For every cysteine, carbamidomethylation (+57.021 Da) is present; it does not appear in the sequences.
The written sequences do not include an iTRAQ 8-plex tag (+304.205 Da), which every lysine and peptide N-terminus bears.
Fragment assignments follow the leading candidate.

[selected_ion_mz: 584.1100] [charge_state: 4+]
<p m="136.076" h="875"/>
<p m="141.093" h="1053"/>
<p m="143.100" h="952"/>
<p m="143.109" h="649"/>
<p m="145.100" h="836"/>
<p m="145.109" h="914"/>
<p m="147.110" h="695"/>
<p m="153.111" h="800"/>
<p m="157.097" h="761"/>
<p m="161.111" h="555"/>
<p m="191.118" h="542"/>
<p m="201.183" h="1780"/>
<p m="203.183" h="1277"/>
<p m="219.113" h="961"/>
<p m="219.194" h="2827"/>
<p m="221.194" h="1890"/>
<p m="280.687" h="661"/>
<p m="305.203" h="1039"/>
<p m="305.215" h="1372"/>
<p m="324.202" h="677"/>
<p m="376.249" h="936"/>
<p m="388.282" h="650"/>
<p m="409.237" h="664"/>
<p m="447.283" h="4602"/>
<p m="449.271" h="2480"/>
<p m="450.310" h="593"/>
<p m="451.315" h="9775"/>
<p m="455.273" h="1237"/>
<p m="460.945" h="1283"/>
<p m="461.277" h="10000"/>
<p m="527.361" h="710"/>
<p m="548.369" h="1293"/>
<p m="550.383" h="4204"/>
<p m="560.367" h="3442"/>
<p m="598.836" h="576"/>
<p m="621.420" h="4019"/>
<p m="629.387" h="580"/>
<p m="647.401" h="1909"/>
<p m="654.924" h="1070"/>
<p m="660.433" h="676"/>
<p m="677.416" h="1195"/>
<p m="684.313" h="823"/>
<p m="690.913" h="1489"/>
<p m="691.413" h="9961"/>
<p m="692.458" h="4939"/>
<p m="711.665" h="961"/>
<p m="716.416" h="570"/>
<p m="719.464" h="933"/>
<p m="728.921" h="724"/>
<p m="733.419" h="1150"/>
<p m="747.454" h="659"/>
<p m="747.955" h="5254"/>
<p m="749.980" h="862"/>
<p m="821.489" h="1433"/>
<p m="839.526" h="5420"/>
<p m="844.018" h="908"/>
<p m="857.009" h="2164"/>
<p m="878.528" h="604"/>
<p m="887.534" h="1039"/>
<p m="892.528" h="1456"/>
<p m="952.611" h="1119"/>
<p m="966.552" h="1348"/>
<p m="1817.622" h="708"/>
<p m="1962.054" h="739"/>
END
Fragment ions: b8 2+ at 691.41 | y1 at 451.32 | y5 at 839.53 | b9 2+ at 747.96 | y4 at 692.46 | b2 at 447.28 | y2 at 550.38 | y3 at 621.42 | b3 at 560.37 | b11 2+ at 857.01 | b4 at 647.40 | b12 2+ at 892.53 | b10 2+ at 821.49 | tag ion at 305.22 | y6 at 952.61 | y11 2+ at 887.53 | int. FA at 219.11 | b1 at 376.25 | y10 2+ at 844.02 | y8 2+ at 749.98 | int. NKI at 660.43 | y11-H2O 2+ at 878.53 | b4-H2O at 629.39 | b5-H2O at 716.42 | int. FA-CO at 191.12
Potential peptides:
#1 AAISSTNKIFAAVK, probability 99%
Formula: C85[13C]21H181N26[15N]3O28; Calculated monoisotopic mass: 2332.4246 Da; Measured neutral mass: 2332.411 Da; Residues the ladder does not order: S5-T6, N7-K8

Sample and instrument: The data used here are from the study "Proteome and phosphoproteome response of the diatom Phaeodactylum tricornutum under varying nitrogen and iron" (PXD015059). The origin of the sample is Phaeodactylum tricornutum. Recorded for this sample: material: cells; fraction: fraction 4. The experiment used LTQ Orbitrap Velos as its mass spectrometer.